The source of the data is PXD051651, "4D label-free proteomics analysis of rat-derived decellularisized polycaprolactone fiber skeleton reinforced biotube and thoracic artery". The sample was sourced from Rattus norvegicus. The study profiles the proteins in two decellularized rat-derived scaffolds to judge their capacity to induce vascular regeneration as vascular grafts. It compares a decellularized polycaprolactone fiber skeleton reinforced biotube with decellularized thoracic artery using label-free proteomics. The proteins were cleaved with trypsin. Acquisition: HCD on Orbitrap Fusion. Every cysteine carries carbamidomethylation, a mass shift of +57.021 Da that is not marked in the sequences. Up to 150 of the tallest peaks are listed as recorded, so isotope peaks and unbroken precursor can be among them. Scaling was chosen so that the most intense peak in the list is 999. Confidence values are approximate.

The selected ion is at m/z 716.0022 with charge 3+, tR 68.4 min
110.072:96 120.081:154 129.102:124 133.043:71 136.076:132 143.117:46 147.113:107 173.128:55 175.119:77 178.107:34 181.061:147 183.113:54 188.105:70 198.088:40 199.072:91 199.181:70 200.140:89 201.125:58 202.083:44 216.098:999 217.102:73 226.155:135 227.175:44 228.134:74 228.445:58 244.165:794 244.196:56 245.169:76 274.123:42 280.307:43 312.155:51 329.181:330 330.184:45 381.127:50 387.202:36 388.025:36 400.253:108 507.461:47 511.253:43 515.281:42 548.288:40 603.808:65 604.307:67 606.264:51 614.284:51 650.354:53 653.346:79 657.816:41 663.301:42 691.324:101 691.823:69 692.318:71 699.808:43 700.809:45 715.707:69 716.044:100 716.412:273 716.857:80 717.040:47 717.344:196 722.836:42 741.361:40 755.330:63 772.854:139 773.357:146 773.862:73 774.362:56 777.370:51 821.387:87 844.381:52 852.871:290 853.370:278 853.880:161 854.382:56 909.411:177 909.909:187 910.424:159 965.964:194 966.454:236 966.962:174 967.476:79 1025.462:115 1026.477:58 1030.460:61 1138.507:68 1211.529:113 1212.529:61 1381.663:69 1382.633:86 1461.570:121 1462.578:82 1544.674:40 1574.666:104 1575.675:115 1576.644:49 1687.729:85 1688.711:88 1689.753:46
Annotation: y1 +K = 147.11; y2 +P = 244.17; y4 +GV = 400.25; y5 +D = 515.28; y7 +EE = 773.36; y9 +DH = 1025.46; y10 +W = 1211.53; y10 2+ = 606.26; y12 2+ +GL = 691.32; y13 2+ +Y = 772.85; y14 2+ +C = 852.87; y15 2+ +L = 909.41; y16 2+ +L = 965.96; b2 +SQ = 216.10; b3 +L = 329.18; y1-H2O = 129.10; y2-H2O = 226.16; y14-NH3 = 1687.73; b2-H2O = 198.09; b2-NH3 = 199.07; b3-NH3 = 312.16; a2 = 188.11; int. LL-CO = 199.18; int. LL = 227.18; int. LC = 274.12; imm H = 110.07; imm C(cam) = 133.04; imm Y = 136.08; b2 iso1 = 217.10; y2 iso1 = 245.17; b3 iso1 = 330.18; y12 2+ iso1 = 691.82; y7 iso1 = 774.36; y14 2+ iso1 = 853.37; y15 2+ iso1 = 909.91; y10 iso1 = 1212.53
Top hit: SQLLCYGLWDHEEDGVPK - firm
Modifications: only the fixed ones
Intensity explained: 54%
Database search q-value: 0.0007